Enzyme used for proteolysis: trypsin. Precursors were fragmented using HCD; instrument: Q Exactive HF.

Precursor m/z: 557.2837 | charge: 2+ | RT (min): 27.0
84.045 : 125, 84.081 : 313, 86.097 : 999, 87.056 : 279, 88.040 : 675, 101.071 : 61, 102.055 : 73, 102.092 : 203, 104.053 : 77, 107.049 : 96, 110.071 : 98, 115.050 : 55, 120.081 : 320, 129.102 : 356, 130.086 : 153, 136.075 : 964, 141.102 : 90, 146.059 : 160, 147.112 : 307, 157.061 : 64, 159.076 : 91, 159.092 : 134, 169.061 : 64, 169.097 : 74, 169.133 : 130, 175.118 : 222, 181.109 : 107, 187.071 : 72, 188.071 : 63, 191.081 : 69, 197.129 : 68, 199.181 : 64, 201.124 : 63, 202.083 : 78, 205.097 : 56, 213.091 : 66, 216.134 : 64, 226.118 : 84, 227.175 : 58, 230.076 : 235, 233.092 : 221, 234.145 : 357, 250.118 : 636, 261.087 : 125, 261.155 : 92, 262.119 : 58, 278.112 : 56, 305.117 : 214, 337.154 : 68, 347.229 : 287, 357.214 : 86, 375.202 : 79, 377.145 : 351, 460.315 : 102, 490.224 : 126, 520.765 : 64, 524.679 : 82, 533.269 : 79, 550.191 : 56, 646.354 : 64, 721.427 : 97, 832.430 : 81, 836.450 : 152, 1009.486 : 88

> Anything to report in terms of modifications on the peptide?
No, nothing to report.

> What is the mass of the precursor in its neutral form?
With 1.00728 as the proton mass, (m/z − 1.00728) × 2 = 1112.553 Da.

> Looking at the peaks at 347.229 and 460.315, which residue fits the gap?
The gap is 113.086, which matches leucine or isoleucine (L/I), residue mass 113.084.

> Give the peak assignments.
147.112 -> y(1) | 234.145 -> y(2) | 347.229 -> y(3) | 460.315 -> y(4) | 721.427 -> y(6) | 836.450 -> y(7) | 278.112 -> b(2) | 129.102 -> y(1)-H2O | 130.086 -> y(1)-NH3 | 216.134 -> y(2)-H2O | 261.087 -> b(2)-NH3 | 87.056 -> a(1) | 250.118 -> a(2) | 199.181 -> int(IL-CO) | 201.124 -> int(LS) | 202.083 -> int(DN-CO) | 227.175 -> int(IL) | 230.076 -> int(DN) | 262.119 -> int(NF) | 375.202 -> int(NFI) | 377.145 -> int(DNF) | 84.081 -> immonium K-NH3 | 86.097 -> immonium L/I | 88.040 -> immonium D | 120.081 -> immonium F | 136.075 -> immonium Y

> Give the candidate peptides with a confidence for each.
NYDNFILSK
Match probability: 99%